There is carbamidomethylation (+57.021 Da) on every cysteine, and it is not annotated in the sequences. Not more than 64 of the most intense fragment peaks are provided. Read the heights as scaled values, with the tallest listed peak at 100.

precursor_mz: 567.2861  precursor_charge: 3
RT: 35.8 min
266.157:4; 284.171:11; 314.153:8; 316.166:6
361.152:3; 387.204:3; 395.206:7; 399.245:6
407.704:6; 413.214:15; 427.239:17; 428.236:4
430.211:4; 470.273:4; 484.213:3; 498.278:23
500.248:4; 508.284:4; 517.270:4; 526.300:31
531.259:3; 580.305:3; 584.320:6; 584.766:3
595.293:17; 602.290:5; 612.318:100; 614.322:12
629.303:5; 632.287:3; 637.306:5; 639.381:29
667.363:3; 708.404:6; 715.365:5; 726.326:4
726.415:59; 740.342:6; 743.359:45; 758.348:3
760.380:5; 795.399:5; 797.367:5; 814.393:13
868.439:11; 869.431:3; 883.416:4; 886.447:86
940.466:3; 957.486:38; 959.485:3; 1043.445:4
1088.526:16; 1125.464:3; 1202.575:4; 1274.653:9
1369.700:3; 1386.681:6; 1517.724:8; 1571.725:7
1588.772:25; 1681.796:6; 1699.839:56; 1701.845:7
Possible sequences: not identified
Neutral mass: 1698.836 Da

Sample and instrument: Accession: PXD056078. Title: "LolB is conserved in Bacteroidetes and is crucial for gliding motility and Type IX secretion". Organism of origin: Flavobacterium johnsoniae. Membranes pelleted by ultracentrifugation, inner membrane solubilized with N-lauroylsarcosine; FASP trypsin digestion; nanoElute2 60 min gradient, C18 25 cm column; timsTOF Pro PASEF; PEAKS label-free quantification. Proteolytic enzyme: trypsin. The instrument was timsTOF Pro.